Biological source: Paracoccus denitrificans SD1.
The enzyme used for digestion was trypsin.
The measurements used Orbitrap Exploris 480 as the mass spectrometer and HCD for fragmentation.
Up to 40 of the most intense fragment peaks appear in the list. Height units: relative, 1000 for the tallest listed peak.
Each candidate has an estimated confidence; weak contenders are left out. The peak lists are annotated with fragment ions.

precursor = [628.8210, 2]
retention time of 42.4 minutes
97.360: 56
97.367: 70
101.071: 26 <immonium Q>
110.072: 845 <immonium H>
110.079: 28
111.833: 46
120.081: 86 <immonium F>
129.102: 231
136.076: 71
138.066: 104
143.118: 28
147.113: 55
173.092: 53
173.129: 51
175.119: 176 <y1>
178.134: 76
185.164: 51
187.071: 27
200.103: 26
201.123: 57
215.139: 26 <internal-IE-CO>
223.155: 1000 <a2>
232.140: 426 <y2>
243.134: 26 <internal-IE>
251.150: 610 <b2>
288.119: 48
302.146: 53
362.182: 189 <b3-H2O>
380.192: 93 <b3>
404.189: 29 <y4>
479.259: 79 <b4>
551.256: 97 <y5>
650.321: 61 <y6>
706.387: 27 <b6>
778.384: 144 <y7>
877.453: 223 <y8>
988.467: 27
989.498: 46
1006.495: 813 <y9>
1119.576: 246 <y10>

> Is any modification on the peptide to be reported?
The answer is no.

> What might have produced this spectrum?
HIEVQVFGDGR
Est. probability: 0.99

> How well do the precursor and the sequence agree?
The theoretical m/z is 628.8227, which gives an error of -2.8 ppm.

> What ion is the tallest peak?
The signal at m/z 223.155 is annotated a2: the first 2 residues (HI), charge 1+, minus CO.

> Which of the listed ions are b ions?
b2, b3, b4 and b6.